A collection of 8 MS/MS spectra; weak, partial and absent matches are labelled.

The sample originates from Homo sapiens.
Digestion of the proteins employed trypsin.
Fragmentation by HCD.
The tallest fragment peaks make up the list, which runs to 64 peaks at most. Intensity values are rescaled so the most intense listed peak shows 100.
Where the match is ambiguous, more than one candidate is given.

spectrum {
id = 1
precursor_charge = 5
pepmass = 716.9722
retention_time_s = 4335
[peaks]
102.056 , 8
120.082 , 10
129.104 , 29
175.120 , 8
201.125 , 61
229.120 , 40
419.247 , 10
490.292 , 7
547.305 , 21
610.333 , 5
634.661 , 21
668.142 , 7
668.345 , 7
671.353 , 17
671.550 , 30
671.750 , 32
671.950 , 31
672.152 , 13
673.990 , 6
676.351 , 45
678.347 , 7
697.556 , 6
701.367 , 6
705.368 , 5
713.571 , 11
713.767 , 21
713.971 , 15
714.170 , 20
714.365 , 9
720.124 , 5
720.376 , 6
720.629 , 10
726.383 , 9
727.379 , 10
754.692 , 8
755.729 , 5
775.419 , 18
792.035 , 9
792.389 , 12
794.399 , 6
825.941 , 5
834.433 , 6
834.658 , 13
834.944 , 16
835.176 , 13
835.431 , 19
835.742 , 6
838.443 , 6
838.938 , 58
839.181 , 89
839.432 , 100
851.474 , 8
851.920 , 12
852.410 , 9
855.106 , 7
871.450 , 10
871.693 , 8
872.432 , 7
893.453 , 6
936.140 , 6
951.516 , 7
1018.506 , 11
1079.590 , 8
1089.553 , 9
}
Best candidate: VEPLRNELQKLEDDAKDNQQKANEVEQMIR
Confidence in the match: 0.99
Elemental formula: C149H250N46O54S
Precursor mass error: +8.2 ppm
Source protein: Cytoplasmic dynein 1 heavy chain 1 (DYNC1H1, Q14204)
Marked peaks: E immonium = 102.056, y(1) = 175.120, a(2) = 201.125, b(2) = 229.120, y(3) = 419.247, y(4) = 547.305, int(PLRNE) = 610.333, y(16)³⁺ = 634.661, y(28)⁵⁺ = 671.353, y(28)⁵⁺ 13C = 671.550, y(28)⁵⁺ 13C2 = 671.750, y(28)⁵⁺ 13C3 = 671.950, y(5) = 676.351, precursor-NH3⁵⁺ = 713.571, precursor-NH3⁵⁺ 13C = 713.767, precursor-NH3⁵⁺ 13C2 = 713.971, precursor-NH3⁵⁺ 13C3 = 714.170, y(6) = 775.419, y(13)²⁺ = 794.399, b(7) = 838.443, y(14)²⁺ = 851.920, b(22)³⁺ = 855.106, b(24)³⁺ = 936.140, y(8) = 1018.506, b(9) = 1079.590, y(9) = 1089.553

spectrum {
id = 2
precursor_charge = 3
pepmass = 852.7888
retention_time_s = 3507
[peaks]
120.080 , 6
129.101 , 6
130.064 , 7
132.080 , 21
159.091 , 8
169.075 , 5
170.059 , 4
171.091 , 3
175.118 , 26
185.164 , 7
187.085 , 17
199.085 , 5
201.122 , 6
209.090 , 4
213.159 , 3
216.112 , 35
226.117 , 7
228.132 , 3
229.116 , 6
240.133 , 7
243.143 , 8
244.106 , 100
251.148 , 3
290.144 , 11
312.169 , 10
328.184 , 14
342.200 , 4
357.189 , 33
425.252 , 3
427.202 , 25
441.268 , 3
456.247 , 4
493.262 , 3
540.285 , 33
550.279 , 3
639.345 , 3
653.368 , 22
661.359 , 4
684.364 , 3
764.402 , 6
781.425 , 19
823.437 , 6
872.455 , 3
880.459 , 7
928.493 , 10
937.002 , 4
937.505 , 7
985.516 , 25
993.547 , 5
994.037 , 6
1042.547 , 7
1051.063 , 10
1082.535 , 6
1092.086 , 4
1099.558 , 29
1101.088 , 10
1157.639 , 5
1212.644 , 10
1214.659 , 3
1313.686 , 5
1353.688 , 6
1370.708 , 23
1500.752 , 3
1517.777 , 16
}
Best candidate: GWLVDLLNKFGTLNGFQILHDR
Confidence in the match: 0.50
Competing matches: GWLVDLINKFGTLNGFQILHDR - 0.50
Marked peaks (best match): F immonium = 120.080, W immonium = 159.091, y(1) = 175.118, int(LV-CO) = 185.164, int(DL-CO) = 201.122, int(LV) = 213.159, a(2) = 216.112, int(LN) = 228.132, int(DL) = 229.116, int(NK) = 243.143, b(2) = 244.106, int(LH) = 251.148, y(2) = 290.144, int(LVD) = 328.184, int(DLL) = 342.200, b(3) = 357.189, y(3) = 427.202, int(LVDL) = 441.268, y(8)²⁺ = 493.262, y(4) = 540.285, y(9)²⁺ = 550.279, y(5) = 653.368, b(6) = 684.364, y(6)-NH3 = 764.402, y(6) = 781.425, y(14)²⁺ = 823.437, y(15)²⁺ = 880.459, y(7) = 928.493, y(16)²⁺ = 937.002, y(16)²⁺ 13C = 937.505, y(8) = 985.516, y(17)²⁺ = 993.547, y(18)-NH3²⁺ = 1042.547, y(18)²⁺ = 1051.063, y(9)-NH3 = 1082.535, y(19)-NH3²⁺ = 1092.086, y(9) = 1099.558, y(10) = 1212.644, y(11) = 1313.686, y(12)-NH3 = 1353.688, y(12) = 1370.708, y(13)-NH3 = 1500.752, y(13) = 1517.777

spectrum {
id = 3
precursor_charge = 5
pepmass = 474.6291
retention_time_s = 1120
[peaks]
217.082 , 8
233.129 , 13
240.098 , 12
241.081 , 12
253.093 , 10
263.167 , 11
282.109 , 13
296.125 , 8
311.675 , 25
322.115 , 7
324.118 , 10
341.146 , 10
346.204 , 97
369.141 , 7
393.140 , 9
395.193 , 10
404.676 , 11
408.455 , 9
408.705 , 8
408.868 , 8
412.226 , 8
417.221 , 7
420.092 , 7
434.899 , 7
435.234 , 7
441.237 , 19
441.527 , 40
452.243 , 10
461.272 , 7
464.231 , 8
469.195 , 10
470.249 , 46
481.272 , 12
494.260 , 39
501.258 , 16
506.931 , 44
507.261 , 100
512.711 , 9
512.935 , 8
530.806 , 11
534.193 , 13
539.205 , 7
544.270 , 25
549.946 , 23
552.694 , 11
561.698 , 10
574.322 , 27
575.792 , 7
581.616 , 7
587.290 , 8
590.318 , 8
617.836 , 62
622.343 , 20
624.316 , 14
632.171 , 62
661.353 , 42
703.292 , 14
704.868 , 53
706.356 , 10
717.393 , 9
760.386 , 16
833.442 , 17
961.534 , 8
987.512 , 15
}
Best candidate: NDKSEEEQSSSSVKKDETNVK via the M+1 peak
Confidence in the match: 0.90
Elemental formula: C94H158N28O43
Source protein: Heterogeneous nuclear ribonucleoproteins C1/C2 (HNRNPC, P07910)
Marked peaks: b(3)-NH3 = 341.146, y(7)-NH3²⁺ = 408.705, y(11)³⁺ = 412.226, y(7)²⁺ = 417.221, y(12)³⁺ = 441.237, y(4) = 461.272, y(13)³⁺ = 470.249, y(8)²⁺ = 481.272, y(14)³⁺ = 512.935, y(9)²⁺ = 530.806, y(10)²⁺ = 574.322, y(5) = 590.318, y(11)²⁺ = 617.836, y(12)²⁺ = 661.353, b(6) = 703.292, y(13)²⁺ = 704.868, y(14)-NH3²⁺ = 760.386, y(7) = 833.442, y(8) = 961.534

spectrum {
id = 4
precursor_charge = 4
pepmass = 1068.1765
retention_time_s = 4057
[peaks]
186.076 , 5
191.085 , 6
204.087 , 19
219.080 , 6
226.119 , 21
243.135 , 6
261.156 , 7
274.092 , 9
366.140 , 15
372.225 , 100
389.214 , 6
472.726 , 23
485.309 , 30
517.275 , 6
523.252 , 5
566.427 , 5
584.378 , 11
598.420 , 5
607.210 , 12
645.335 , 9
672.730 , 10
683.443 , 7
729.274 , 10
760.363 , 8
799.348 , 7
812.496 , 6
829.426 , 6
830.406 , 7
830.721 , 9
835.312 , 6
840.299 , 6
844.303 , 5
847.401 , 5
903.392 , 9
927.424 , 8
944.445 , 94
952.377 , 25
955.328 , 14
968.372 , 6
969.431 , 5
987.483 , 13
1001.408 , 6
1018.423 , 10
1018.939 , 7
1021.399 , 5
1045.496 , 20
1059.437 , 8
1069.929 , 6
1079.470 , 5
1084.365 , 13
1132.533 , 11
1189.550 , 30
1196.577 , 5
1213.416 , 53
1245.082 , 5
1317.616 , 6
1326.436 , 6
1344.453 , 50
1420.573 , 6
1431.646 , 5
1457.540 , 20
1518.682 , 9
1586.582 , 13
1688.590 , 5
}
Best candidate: DLHDDDEDEEMLETADGESMNTEESNQGSTPSDQQQNK via the M+1 peak
Confidence in the match: 0.85
Elemental formula: C165H254N48O81S2
Marked peaks: int(SM-CO) = 191.085, int(SM) = 219.080, int(LE) = 243.135, y(2) = 261.156, y(3) = 389.214, y(8)²⁺ = 472.726, y(4) = 517.275, y(9)²⁺ = 523.252, b(10)²⁺ = 607.210, y(5) = 645.335, b(11)²⁺ = 672.730, b(12)²⁺ = 729.274, y(6) = 760.363, b(14)-H2O²⁺ = 835.312, b(7) = 840.299, y(7) = 847.401, y(8)-NH3 = 927.424, y(8) = 944.445, b(8) = 955.328, y(9) = 1045.496, b(9) = 1084.365, y(10) = 1132.533, y(11) = 1189.550, b(10) = 1213.416, y(12) = 1317.616, b(11)-H2O = 1326.436, b(11) = 1344.453, y(13) = 1431.646, b(12) = 1457.540, y(14) = 1518.682, b(13) = 1586.582

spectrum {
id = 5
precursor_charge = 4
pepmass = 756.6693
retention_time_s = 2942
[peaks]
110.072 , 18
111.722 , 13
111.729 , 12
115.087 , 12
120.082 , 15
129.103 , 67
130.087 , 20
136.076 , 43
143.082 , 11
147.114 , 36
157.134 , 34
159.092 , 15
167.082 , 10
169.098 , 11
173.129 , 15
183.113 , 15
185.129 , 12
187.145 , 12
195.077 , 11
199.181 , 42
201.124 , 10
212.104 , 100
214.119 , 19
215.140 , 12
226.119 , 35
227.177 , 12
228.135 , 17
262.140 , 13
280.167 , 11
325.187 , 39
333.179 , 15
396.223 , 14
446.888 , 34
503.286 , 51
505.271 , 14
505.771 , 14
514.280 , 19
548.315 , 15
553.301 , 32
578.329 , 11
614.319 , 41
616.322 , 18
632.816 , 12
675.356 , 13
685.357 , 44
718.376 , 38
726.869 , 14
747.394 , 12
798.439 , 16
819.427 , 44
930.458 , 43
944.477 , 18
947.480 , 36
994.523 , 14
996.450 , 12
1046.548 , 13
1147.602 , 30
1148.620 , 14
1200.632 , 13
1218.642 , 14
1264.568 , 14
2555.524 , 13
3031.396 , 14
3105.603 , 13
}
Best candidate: ALKEENIQTLLINPNIATVQTSQGLADK via the M+1 peak
Confidence in the match: 0.90
Elemental formula: C131H224N36O45
Source protein: Multifunctional protein CAD (CAD, P27708)
Marked peaks: y(1)-H2O = 129.103, y(1)-NH3 = 130.087, y(1) = 147.114, a(2) = 157.134, int(TV-CO) = 173.129, int(TV-H2O) = 183.113, b(2) = 185.129, int(TL-CO) = 187.145, int(LL-CO) = 199.181, int(TV) = 201.124, int(NP) = 212.104, int(TL) = 215.140, int(LL) = 227.177, int(NI) = 228.135, y(2) = 262.140, int(INP) = 325.187, y(3) = 333.179, y(5) = 503.286, b(9)-H2O²⁺ = 505.271, b(9)-NH3²⁺ = 505.771, b(9)²⁺ = 514.280, b(5)-H2O = 553.301, y(6)-NH3 = 614.319, b(6) = 685.357, y(7) = 718.376, b(7) = 798.439, y(8) = 819.427, y(9)-NH3 = 930.458, y(9) = 947.480, y(10) = 1046.548, y(11) = 1147.602, y(12)-H2O = 1200.632, y(12) = 1218.642

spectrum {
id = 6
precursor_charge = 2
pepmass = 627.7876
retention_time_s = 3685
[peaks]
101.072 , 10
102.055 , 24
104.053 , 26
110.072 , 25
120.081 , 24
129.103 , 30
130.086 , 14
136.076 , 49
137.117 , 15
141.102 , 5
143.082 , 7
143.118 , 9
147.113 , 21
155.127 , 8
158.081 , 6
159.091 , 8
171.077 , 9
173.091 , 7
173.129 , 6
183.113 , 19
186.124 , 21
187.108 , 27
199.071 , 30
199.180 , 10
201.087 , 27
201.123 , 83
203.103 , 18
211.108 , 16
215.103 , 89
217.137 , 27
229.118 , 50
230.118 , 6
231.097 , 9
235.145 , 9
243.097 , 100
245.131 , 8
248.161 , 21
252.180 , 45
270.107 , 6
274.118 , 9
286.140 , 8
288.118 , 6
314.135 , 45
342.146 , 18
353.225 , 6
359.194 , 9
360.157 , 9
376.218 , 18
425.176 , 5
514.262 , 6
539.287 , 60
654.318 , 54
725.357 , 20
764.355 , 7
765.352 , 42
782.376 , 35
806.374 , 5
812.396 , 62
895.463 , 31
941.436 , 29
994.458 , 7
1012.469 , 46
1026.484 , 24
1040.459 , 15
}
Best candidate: [+42.0106]-AEAESWYQTK
Confidence in the match: 0.99
Elemental formula: C56H79N13O20
Precursor mass error: +3.4 ppm
Marked peaks: Q immonium = 101.072, E immonium = 102.055, y(1)-H2O = 129.103, y(1)-NH3 = 130.086, Y immonium = 136.076, y(1) = 147.113, W immonium = 159.091, int(EA-CO) = 173.091, int(EA) = 201.087, a(2) = 215.103, b(2) = 243.097, y(2) = 248.161, int(AES-H2O) = 270.107, int(SW) = 274.118, a(3) = 286.140, int(AES) = 288.118, b(3) = 314.135, y(3)-NH3 = 359.194, y(3) = 376.218, y(4) = 539.287, y(5) = 725.357, y(6) = 812.396, y(7) = 941.436, y(8)-H2O = 994.458, y(8) = 1012.469

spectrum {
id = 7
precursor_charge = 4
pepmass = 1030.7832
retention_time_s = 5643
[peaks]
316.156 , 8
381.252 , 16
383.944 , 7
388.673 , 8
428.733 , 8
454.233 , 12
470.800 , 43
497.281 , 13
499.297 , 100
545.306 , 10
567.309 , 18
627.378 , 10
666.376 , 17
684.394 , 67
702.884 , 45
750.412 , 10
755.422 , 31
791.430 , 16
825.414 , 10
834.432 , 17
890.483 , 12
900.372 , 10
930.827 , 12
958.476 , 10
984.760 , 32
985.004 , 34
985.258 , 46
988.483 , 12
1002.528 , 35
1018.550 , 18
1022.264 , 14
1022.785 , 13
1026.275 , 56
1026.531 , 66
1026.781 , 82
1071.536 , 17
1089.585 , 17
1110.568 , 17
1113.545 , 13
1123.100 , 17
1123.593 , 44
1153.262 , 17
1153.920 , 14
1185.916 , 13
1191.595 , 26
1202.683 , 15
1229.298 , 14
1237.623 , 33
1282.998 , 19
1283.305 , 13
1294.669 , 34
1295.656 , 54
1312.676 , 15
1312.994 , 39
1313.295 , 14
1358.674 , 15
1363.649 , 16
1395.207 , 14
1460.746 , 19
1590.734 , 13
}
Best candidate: LASYLDKVQALEEANNDLENKIQDWYDKKGPAAIQK via the M+1 peak
Confidence in the match: 0.50
Competing matches: LASYLDKVQALEEANNDLEN[+0.9840]KIQDWYDKKGPAAIQK - 0.20; LASYLDKVQALEEANNDLENKIQ[+0.9840]DWYDKKGPAAIQK - 0.10; LASYLDKVQALEEAN[+0.9840]NDLENKIQDWYDKKGPAAIQK - 0.05
Source protein: Keratin, type I cytoskeletal 9 (KRT9, P35527)
Marked peaks (best match): y(9)²⁺ = 470.800, b(10)²⁺ = 545.306, y(6) = 627.378, b(12)²⁺ = 666.376, y(7) = 684.394, y(12)²⁺ = 702.884, b(7) = 791.430, y(21)³⁺ = 825.414, b(8) = 890.483, b(9) = 1018.550, precursor-NH3⁴⁺ = 1026.275, precursor-NH3⁴⁺ 13C = 1026.531, precursor-NH3⁴⁺ 13C2 = 1026.781, b(10) = 1089.585, y(19)²⁺ = 1123.100, y(19)²⁺ 13C = 1123.593, b(11) = 1202.683, y(21)²⁺ = 1237.623, y(33)³⁺ = 1283.305, y(22)²⁺ = 1294.669, b(13) = 1460.746

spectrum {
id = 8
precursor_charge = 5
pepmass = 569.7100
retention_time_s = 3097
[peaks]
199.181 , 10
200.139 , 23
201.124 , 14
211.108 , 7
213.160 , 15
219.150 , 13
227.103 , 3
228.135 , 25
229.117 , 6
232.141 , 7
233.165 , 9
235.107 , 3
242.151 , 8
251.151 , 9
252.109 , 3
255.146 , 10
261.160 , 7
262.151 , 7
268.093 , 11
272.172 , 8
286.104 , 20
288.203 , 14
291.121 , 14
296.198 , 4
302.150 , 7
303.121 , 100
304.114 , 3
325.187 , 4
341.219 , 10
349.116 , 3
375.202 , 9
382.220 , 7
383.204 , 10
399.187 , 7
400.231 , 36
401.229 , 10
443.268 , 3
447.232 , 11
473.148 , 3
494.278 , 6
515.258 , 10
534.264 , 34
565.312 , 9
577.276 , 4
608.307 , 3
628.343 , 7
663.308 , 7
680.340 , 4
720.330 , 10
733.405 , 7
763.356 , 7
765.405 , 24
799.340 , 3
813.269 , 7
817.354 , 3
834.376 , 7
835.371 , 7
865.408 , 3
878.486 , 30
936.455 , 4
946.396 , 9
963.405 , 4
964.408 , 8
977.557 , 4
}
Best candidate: VLINLFVGTDDKNSVNHVIHIDQPR via the M+1 peak
Confidence in the match: 0.70
Competing matches: VLIN[+0.9840]LFVGTDDKNSVNHVIHIDQPR - 0.10; VLINLFVGTDDKN[+0.9840]SVNHVIHIDQPR - 0.05; VLINLFVGTDDKNSVN[+0.9840]HVIHIDQPR - 0.05
Source protein: Neprilysin (MME, P08473)
Marked peaks (best match): b(2) = 213.160, y(2)-NH3 = 255.146, y(2) = 272.172, int(LIN) = 341.219, int(NLF) = 375.202, y(3)-H2O = 382.220, y(6)²⁺ = 383.204, y(3) = 400.231, y(4) = 515.258, y(5) = 628.343, y(6) = 765.405, y(7) = 878.486, y(8) = 977.557